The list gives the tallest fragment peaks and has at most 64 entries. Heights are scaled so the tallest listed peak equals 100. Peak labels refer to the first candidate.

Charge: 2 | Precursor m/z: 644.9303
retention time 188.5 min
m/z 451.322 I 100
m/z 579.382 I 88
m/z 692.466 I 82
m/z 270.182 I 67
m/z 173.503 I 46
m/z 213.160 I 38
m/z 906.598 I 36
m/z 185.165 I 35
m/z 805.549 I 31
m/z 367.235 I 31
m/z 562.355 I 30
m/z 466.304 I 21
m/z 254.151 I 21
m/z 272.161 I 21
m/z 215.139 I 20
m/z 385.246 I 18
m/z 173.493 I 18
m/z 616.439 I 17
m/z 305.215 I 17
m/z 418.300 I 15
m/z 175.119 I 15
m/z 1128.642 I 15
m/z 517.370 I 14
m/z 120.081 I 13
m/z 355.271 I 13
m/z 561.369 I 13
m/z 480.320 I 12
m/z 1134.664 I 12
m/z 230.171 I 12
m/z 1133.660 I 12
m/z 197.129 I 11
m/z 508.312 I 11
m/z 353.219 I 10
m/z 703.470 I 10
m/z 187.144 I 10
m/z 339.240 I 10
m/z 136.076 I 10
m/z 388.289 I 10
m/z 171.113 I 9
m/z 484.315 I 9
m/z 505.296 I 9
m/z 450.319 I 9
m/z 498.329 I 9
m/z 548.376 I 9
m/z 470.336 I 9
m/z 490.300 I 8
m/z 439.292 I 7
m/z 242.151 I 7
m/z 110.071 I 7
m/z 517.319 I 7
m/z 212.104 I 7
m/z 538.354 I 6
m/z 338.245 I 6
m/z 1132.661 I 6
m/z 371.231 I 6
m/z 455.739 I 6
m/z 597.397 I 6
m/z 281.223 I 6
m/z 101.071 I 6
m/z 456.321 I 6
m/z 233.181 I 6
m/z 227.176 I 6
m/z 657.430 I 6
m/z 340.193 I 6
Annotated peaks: Q immonium = 101.071, LG internal = 171.113, a2 = 185.165, LT-CO internal = 187.144, LT-H2O internal = 197.129, b2 = 213.160, LT internal = 215.139, LL internal = 227.176, LQ internal = 242.151, GLT-H2O internal = 254.151, b3 = 270.182, GLT internal = 272.161, tag ion = 305.215, LGLT internal = 385.246, y1 = 451.322, a5 = 456.321, b5-H2O = 466.304, b5 = 484.315, y2-H2O = 561.369, y2-NH3 = 562.355, y2 = 579.382, b6 = 597.397, y3 = 692.466, y4 = 805.549, y5 = 906.598
Assignment: VLGLTLLQK[+304.2071]
Est. probability: 99%
Alternative assignments: nothing close
Precursor mass error: +0.8 ppm; Matched intensity: 62%; Bonds covered: 7 of 8; Protein match: Lactoylglutathione lyase (Glo1, Q9CPU0); Position in protein: 52-60; Taxon: Mus musculus; Order taken from the database: V1-L2

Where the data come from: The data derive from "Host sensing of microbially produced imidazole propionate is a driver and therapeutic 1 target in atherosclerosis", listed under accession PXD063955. The sample derives from Mus musculus. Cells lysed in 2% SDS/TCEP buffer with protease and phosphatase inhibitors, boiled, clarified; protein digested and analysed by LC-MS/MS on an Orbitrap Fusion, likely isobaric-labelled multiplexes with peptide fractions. The enzyme used for digestion was trypsin. Instrument used: Orbitrap Fusion. Fragmentation used: HCD.